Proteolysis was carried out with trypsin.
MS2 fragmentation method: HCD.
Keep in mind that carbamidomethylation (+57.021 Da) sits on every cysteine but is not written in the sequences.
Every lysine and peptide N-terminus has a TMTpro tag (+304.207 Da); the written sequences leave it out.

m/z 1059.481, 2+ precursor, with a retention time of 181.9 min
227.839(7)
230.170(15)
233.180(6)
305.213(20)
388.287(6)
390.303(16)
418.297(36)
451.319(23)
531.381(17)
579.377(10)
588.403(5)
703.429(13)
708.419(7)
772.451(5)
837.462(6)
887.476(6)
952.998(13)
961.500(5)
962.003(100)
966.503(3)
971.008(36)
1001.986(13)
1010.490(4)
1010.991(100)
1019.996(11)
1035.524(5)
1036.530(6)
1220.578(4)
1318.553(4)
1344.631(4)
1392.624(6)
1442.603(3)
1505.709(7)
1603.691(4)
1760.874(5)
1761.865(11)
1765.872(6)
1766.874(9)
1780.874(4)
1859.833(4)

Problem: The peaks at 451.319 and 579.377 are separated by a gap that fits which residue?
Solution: Subtraction gives 128.058, which matches the residue mass of glutamine (Q) (128.059).

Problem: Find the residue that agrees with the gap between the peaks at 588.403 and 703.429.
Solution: The gap equals 115.026 and corresponds to aspartate (D), which has a residue mass of 115.027.

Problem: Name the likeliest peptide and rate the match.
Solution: LLGDS(ph)DS(ph)EEEQK, probability 0.99

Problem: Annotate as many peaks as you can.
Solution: b1 at 418.297, y1 at 451.319, intact tag at 305.213, b2 at 531.381, a1 at 390.303, b4 at 703.429, y2 at 579.377, y3 at 708.419, y4 at 837.462, b6-H3PO4 at 887.476, y6-H3PO4 iso1 at 1036.530, y6-H3PO4 at 1035.524, b5-H3PO4 at 772.451, b3 at 588.403, p-H3PO4++ at 1010.490, y5 at 966.503